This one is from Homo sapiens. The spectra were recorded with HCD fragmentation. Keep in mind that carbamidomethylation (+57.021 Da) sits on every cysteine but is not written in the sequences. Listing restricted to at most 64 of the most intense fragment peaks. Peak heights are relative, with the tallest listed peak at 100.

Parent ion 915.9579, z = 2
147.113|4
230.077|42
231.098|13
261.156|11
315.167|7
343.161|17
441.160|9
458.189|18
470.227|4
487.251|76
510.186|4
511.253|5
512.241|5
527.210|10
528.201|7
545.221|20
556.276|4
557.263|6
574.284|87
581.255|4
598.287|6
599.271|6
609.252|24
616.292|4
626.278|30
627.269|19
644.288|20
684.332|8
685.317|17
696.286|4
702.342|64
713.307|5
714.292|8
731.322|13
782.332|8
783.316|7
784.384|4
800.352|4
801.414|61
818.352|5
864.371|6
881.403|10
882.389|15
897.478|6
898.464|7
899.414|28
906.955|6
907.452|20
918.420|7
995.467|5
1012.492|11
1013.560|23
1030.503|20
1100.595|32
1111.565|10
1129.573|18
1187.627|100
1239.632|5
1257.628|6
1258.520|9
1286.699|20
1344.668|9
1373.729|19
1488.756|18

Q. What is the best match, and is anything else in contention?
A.
* DNLDSVSSVLVQSPENK - 99%

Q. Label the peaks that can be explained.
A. y1 at 147.113; b2 at 230.077; y2 at 261.156; a3 at 315.167; b3 at 343.161; b4-NH3 at 441.160; b4 at 458.189; y4-NH3 at 470.227; y4 at 487.251; b5-H2O at 527.210; b5 at 545.221; y5-H2O at 556.276; y5-NH3 at 557.263; y5 at 574.284; a6 at 616.292; b6-H2O at 626.278; b6-NH3 at 627.269; b6 at 644.288; y6-H2O at 684.332; y6-NH3 at 685.317; y6 at 702.342; b7-H2O at 713.307; b7-NH3 at 714.292; b7 at 731.322; y7-NH3 at 784.384; y7 at 801.414; b8 at 818.352; b9-H2O at 899.414; p-H2O 2+ at 906.955; p-NH3 2+ at 907.452; b10-H2O at 1012.492; y9 at 1013.560; b10 at 1030.503; y10 at 1100.595; b11-H2O at 1111.565; b11 at 1129.573; y11 at 1187.627; b12-H2O at 1239.632; b12 at 1257.628; y12 at 1286.699; b13 at 1344.668; y13 at 1373.729; y14 at 1488.756